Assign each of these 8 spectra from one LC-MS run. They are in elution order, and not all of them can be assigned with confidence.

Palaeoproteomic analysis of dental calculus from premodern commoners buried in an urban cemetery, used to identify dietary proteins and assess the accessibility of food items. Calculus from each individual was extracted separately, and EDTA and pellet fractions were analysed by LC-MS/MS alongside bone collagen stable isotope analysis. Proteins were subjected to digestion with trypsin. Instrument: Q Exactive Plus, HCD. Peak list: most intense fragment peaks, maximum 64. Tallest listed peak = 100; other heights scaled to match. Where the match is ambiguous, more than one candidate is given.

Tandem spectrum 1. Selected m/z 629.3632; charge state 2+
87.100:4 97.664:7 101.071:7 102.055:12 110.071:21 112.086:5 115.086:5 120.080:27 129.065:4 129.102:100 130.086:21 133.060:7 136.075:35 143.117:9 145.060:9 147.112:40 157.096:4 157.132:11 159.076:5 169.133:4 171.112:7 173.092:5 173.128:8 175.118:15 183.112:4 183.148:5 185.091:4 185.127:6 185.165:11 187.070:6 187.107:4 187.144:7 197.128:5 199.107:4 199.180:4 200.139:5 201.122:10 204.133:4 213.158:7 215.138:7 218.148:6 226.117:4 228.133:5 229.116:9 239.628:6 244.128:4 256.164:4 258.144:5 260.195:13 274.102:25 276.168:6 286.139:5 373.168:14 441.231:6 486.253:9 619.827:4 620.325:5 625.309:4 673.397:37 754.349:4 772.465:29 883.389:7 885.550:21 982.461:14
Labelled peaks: 175.118: y1 +R, 673.397: y6, 772.465: y7 +V, 885.550: y8 +L, 145.060: b2 +SG, 274.102: b3 +E, 373.168: b4 +V, 486.253: b5 +L, 286.139: internal GEV, 102.055: imm E, 112.086: imm R-NH3
Candidates, best first:
1) SGEVLVGE[Methyl]VAKR	moderate
2) SGEVLVGEVAK[Methyl]R	very low

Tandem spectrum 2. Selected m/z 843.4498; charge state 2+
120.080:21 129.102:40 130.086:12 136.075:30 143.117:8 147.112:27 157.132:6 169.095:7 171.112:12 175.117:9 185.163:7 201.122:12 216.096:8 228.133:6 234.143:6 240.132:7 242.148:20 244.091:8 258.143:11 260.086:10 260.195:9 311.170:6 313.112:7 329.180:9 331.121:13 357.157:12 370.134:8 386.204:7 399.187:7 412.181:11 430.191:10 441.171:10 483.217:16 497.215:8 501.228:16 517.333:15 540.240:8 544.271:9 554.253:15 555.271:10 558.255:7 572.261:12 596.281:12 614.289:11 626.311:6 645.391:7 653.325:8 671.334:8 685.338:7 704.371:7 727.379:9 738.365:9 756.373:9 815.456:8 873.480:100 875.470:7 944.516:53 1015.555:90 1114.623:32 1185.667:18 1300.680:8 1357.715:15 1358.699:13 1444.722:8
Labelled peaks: -
Candidates, best first: no confident match

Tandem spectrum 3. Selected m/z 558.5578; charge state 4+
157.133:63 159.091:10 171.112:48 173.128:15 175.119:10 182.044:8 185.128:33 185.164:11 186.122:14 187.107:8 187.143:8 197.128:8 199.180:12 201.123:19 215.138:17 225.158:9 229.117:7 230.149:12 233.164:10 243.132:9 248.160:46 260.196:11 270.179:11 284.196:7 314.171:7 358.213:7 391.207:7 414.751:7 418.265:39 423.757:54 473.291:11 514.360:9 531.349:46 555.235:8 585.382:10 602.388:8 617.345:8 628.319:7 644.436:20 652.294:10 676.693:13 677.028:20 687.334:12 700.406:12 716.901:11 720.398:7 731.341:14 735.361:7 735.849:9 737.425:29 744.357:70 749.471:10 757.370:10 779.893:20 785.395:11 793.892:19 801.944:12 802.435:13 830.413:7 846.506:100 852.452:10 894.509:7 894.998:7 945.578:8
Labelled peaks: 248.160: y2 +TK, 418.265: y4 +GI, 531.349: y5 +L, 644.436: y6 +L, 737.425: y13²⁺, 801.944: y14²⁺ +E, 894.509: y16²⁺ +GK, 720.398: y19³⁺ +LEE, 185.128: b2 +AL, 314.171: b3 +E, 757.370: b7, 687.334: b12²⁺, 744.357: b13²⁺ +N, 793.892: b14²⁺ +V, 230.149: y2-H2O, 201.123: y4-NH3²⁺, 735.849: b13-NH3²⁺, 157.133: a2, 171.112: internal LG, 186.122: internal GK, 187.143: internal IT-CO, 197.128: internal IT-H2O, 215.138: internal IT, 243.132: internal LE, 284.196: internal LLG, 391.207: internal ARY, 731.341: internal PARYEN
Candidates, best first:
1) ALEEGKEPARYENVLLGITK isolated at M+1	very high
Bond coverage: 12 of 19

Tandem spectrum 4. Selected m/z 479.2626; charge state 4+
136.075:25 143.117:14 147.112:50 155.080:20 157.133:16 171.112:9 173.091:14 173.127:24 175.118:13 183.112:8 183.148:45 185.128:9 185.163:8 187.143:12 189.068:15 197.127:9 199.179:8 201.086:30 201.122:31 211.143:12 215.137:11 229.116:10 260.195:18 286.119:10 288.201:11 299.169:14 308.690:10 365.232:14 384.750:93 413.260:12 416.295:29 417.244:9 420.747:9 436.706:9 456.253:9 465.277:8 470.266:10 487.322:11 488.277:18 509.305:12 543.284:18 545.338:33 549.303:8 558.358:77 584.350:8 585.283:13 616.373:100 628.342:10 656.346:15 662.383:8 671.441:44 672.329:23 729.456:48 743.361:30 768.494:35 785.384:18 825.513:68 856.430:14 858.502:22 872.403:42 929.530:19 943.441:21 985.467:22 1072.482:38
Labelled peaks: 147.112: y1 +K, 416.295: y3 +LR, 545.338: y4 +E, 616.373: y5 +A, 308.690: y5²⁺, 729.456: y6 +I, 365.232: y6²⁺, 858.502: y7 +E, 929.530: y8 +A, 201.122: b2 +LS, 420.747: y7-H2O²⁺, 183.112: b2-H2O, 173.127: a2, 456.253: internal ARLD, 470.266: internal AELR
Candidates, best first:
1) LSARLDQ[Deamidated]AEAEIAELRK	low
2) LSAR[Deamidated]LDQAEAEIAELRK	very low

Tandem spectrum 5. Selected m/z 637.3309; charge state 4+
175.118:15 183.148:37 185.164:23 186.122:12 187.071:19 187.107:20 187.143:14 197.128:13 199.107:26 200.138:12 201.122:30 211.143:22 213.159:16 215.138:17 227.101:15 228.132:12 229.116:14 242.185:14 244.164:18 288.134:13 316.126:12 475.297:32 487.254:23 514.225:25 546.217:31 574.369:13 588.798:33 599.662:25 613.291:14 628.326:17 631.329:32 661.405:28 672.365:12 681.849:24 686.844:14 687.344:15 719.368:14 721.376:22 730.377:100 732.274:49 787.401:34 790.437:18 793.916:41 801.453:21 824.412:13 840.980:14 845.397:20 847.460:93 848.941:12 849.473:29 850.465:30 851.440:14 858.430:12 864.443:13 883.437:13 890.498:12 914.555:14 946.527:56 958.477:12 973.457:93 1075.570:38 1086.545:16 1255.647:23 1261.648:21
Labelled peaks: 475.297: y4, 574.369: y5 +V, 790.437: y7 +ES, 847.460: y8 +G, 946.527: y9 +V, 1075.570: y10 +E, 1261.648: y11 +W, 631.329: y11²⁺, 681.849: y12²⁺ +T, 730.377: y13²⁺ +P, 487.254: y13³⁺, 242.185: b2 +KL, 672.365: b6, 787.401: b7 +D, 858.430: b8 +A, 973.457: b9 +N[Deamidated], 1086.545: b10 +L, 721.376: y13-H2O²⁺, 183.148: internal LP-CO, 187.071: internal EG, 187.107: internal SV, 199.107: internal PT, 201.122: internal N[Deamidated]L-CO, 211.143: internal LP, 227.101: internal PE, 229.116: internal N[Deamidated]L, 288.134: internal TW, 316.126: internal WE, 514.225: internal PTWE, 546.217: internal PEGFD, 613.291: internal PTWEV
Candidates, best first:
1) KLPEGFDAN[Deamidated]LPTWEVGESVATRK isolated at M+1	high
Bond coverage: 14 of 22

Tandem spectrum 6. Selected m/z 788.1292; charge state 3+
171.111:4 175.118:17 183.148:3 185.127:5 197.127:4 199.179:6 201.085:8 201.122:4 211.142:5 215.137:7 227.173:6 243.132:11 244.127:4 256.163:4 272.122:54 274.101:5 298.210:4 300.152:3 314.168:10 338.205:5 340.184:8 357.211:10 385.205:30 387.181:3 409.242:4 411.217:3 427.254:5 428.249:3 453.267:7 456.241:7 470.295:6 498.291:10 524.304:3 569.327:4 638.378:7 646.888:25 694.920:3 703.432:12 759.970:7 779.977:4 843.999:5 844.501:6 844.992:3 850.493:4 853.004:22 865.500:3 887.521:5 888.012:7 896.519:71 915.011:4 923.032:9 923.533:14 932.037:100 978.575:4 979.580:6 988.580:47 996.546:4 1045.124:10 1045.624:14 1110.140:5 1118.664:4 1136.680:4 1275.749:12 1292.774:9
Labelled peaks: 175.118: y1 +R, 1292.774: y11, 646.888: y11²⁺, 703.432: y12²⁺ +L, 759.970: y13²⁺ +L, 853.004: y15²⁺ +EG, 896.519: y16²⁺ +S, 932.037: y17²⁺ +A, 988.580: y18²⁺ +L, 1045.124: y19²⁺ +L, 272.122: b3 +AAE, 385.205: b4 +L, 498.291: b5 +L, 569.327: b6 +A, 865.500: y7-NH3, 978.575: y8-NH3, 1275.749: y11-NH3, 638.378: y11-NH3²⁺, 694.920: y12-NH3²⁺, 779.977: y14-NH3²⁺, 843.999: y15-H2O²⁺, 887.521: y16-H2O²⁺, 888.012: y16-NH3²⁺, 923.032: y17-H2O²⁺, 923.533: y17-NH3²⁺, 979.580: y18-H2O²⁺, 244.127: a3, 357.211: a4, 470.295: a5, 171.111: internal GL, 183.148: internal LP-CO, 185.127: internal LA, 199.179: internal LL-CO, 201.085: internal AE, 201.122: internal TV, 211.142: internal LP, 215.137: internal EL-CO, 227.173: internal LL, 243.132: internal EL, 274.101: internal SEG, 298.210: internal LLA, 300.152: internal EGL, 314.168: internal AEL, 387.181: internal SEGL, 427.254: internal AELL, 844.501: y15-H2O²⁺+i, 1045.624: y19²⁺+i
Candidates, best first:
1) AAELLASEGLLPTVLHTSLLRR isolated at M+2	high
Bond coverage: 9 of 21

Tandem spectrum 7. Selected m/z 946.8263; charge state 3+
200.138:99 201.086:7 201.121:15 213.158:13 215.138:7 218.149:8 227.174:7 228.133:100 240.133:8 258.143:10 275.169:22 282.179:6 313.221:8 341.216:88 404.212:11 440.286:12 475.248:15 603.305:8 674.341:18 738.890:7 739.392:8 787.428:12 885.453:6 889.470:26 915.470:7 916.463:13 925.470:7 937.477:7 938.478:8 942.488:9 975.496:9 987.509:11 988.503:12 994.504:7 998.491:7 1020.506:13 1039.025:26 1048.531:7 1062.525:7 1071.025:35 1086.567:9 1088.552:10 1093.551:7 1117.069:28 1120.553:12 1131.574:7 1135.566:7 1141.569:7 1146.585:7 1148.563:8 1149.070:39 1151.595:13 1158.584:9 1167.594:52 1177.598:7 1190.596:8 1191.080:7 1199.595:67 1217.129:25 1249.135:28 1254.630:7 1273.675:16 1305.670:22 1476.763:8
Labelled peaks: 218.149: y2 +AK, 275.169: y3 +G, 404.212: y4 +E, 475.248: y5 +A, 603.305: y6 +Q, 674.341: y7 +A, 787.428: y8 +I, 916.463: y9 +E, 987.509: y10 +A, 1086.567: y11 +V, 1476.763: y14 +AYR, 738.890: y14²⁺, 889.470: y17²⁺ +TSI, 1020.506: y19²⁺ +M[Oxidation]D, 1071.025: y20²⁺ +T, 1120.553: y21²⁺ +V, 1149.070: y22²⁺ +G, 1199.595: y23²⁺ +T, 1249.135: y24²⁺ +V, 1305.670: y25²⁺ +L, 228.133: b2 +NI, 341.216: b3 +L, 440.286: b4 +V, 201.121: y2-NH3, 258.143: y3-NH3, 938.478: y18-NH3²⁺, 988.503: y19-CH4SO²⁺, 1039.025: y20-CH4SO²⁺, 1088.552: y21-CH4SO²⁺, 1117.069: y22-CH4SO²⁺, 1167.594: y23-CH4SO²⁺, 1190.596: y23-H2O²⁺, 1191.080: y23-NH3²⁺, 1217.129: y24-CH4SO²⁺, 1273.675: y25-CH4SO²⁺, 200.138: a2, 313.221: a3, 201.086: internal AE, 213.158: internal LV, 227.174: internal IL, 739.392: y14²⁺+i
Candidates, best first:
1) NILVTGVTM[Oxidation]DTSIAYRVAEIAQAEGAK isolated at M+1	very high
Bond coverage: 19 of 26

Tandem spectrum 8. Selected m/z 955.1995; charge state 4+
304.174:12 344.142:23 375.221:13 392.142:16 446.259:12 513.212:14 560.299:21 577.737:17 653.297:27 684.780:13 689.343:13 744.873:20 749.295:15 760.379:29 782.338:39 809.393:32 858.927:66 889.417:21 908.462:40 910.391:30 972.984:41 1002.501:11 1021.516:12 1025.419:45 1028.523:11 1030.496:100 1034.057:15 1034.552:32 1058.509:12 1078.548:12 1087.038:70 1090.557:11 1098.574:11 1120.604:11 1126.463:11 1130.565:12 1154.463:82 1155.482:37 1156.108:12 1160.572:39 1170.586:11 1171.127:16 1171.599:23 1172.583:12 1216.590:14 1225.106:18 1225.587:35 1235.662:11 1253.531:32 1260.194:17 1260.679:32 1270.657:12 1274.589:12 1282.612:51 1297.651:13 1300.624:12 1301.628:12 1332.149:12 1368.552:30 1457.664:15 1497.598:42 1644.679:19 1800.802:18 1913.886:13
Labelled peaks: 375.221: y3 +DLK, 446.259: y4 +A, 560.299: y5 +N, 689.343: y6 +E, 760.379: y7 +A, 889.417: y8 +E, 1002.501: y9 +L, 1130.565: y10 +Q, 744.873: y13²⁺ +AMR, 809.393: y14²⁺ +E, 858.927: y15²⁺ +V, 908.462: y16²⁺ +V, 972.984: y17²⁺ +E, 1030.496: y18²⁺ +D, 1087.038: y19²⁺ +L, 1160.572: y20²⁺ +F, 1225.106: y21²⁺ +E, 1282.612: y22²⁺ +D, 1332.149: y23²⁺ +V, 304.174: b2 +FR, 653.297: b5 +EGY, 782.338: b6 +E, 910.391: b7 +Q, 1025.419: b8 +D, 513.212: b8²⁺, 1154.463: b9 +E, 577.737: b9²⁺, 1253.531: b10 +V, 1368.552: b11 +D, 684.780: b11²⁺, 1497.598: b12 +E, 749.295: b12²⁺, 1644.679: b13 +F, 1216.590: y21-NH3²⁺, 344.142: internal DEV, 392.142: internal DEF
Candidates, best first:
1) FREGYEQDEVDEFLDEVVEAMRQLEAENADLK isolated at M+1	very high
Bond coverage: 24 of 31